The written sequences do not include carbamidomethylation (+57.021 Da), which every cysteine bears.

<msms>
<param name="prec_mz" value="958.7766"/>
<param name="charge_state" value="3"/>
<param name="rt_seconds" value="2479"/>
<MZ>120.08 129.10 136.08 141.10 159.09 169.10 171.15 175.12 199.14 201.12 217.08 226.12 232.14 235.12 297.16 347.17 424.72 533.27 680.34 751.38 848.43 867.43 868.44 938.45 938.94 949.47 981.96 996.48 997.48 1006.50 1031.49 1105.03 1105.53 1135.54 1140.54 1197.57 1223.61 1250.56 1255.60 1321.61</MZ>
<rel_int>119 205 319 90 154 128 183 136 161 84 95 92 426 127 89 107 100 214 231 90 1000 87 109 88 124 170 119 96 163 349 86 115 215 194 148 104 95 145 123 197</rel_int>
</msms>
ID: WTTPHTIESGLNSEADEGTPAFSVDGR (prob. 99%)
Modified residues: none | Calculated monoisotopic mass: 2873.3104 Da | Matched intensity: 61% | Bonds covered: 13 of 26
What each peak is: 848.43 (y8), 232.14 (y2), 1006.50 (y10), 680.34 (y6), 533.27 (y5), 1321.61 (y13), 1135.54 (y11), 949.47 (y9), 159.09 (imm. W), 1250.56 (y12), 175.12 (y1), 169.10 (int(PA)), 235.12 (int(PH)), 120.08 (imm. F), 347.17 (y3), 424.72 (y8++), 1223.61 (b11), 217.08 (int(ES)), 751.38 (y7), 141.10 (int(PA-CO))

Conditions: The sample derives from Prevotella intermedia ATCC 25611 = DSM 20706. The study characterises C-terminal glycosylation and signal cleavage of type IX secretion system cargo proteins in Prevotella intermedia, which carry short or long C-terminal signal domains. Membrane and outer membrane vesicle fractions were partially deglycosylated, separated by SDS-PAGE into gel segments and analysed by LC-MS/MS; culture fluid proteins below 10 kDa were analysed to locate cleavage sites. Experimental condition: strain: ATCC 25611; medium: brain-heart infusion and tryptic soy broth with hemin, vitamin K and cysteine; time: 24 h growth. Enzymatic digestion was performed using trypsin. The instrument was Orbitrap Fusion Lumos.